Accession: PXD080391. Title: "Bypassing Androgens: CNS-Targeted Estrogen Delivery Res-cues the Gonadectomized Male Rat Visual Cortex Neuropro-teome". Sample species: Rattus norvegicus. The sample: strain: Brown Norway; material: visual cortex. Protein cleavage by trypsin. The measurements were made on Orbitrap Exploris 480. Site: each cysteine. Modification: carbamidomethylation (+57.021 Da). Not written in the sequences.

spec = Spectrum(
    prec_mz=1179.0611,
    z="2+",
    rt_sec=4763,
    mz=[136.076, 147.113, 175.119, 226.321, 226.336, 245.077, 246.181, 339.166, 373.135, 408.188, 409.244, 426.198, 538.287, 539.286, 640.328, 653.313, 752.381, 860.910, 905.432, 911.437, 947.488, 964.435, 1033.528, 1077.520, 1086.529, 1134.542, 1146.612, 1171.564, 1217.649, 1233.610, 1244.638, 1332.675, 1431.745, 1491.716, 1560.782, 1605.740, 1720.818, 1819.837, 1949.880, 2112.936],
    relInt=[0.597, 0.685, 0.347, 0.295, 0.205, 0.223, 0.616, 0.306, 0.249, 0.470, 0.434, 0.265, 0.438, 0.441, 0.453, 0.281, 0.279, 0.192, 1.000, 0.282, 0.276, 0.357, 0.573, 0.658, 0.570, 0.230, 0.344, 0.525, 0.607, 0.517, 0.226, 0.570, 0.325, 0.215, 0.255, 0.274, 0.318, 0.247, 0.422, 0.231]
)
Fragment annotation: y1 +K at 147.113; y2 +V at 246.181; y3 +Y at 409.244; y4 +E at 538.287; y5 +D at 653.313; y6 +V at 752.381; b8 at 964.435; b9 +L at 1077.520; b10 +G at 1134.542; b11 +V at 1233.610; b14 +QED at 1605.740; b16 +VD at 1819.837; int. QED at 373.135; imm Y at 136.076
Matches:
1) ADYDRETLLGVQEDVDEYVK (confident, 99%)
Elemental formula: C102H157N25O39 | Calculated monoisotopic mass: 2356.1071 Da | Precursor error: +0.3 ppm | Cleavages seen: 10 of 19 | Protein match: Reticulocalbin-2 (Rcn2, Q62703) | Location: 40-59 | Protein's organism: Rattus norvegicus | Residues the ladder does not order: A1-L8, Q12-D14